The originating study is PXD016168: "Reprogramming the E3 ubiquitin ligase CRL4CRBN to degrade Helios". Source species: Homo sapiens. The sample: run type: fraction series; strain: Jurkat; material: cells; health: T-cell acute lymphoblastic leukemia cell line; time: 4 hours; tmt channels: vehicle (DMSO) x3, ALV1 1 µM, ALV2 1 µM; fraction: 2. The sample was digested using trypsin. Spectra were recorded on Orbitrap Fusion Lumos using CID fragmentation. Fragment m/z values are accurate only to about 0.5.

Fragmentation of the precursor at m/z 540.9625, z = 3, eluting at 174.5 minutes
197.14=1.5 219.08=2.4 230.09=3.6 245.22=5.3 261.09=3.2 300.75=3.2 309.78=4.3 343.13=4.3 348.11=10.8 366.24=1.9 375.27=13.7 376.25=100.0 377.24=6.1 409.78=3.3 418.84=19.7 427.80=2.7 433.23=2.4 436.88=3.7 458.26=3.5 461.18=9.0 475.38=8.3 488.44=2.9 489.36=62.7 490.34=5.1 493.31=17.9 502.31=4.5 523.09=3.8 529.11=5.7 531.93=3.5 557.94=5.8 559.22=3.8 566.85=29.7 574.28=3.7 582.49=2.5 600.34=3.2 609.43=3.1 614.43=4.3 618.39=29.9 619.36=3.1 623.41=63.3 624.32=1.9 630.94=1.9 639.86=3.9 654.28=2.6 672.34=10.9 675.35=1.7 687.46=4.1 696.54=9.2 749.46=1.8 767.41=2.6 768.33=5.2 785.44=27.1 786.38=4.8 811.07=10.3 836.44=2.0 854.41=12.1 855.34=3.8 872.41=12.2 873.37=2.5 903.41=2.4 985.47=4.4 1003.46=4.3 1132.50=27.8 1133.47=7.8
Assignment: NDLDTLLSMEIK[TMT6plex] (0.99)
Cleavages seen: 10 of 11
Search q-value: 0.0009
From protein: Engulfment and cell motility protein 1 (ELMO1, Q92556)
Protein positions: 684-695
Species: Homo sapiens
Measured neutral mass: 1619.866 Da
Fragment annotation:
230.09	b2
245.22	y2++
309.78	y3++
343.13	b3
375.27	y4++
376.25	y1
377.24	y1 iso1
418.84	y5++
427.80	b8-H2O++
436.88	b8++
458.26	b4
475.38	y6++
489.36	y2
490.34	y2 iso1
493.31	b9-H2O++
502.31	b9++
531.93	y7++
559.22	b5
566.85	b10++
582.49	y8++
600.34	y3-H2O
618.39	y3
619.36	y3 iso1
623.41	b11++
639.86	y9++
654.28	b6-H2O
672.34	b6
696.54	y10++
749.46	y4
767.41	b7-H2O
768.33	b7-NH3
785.44	b7
786.38	b7 iso1
836.44	y5
854.41	b8-H2O
855.34	b8-H2O iso1
872.41	b8
873.37	b8 iso1
985.47	b9-H2O
1003.46	b9
1132.50	b10
1133.47	b10 iso1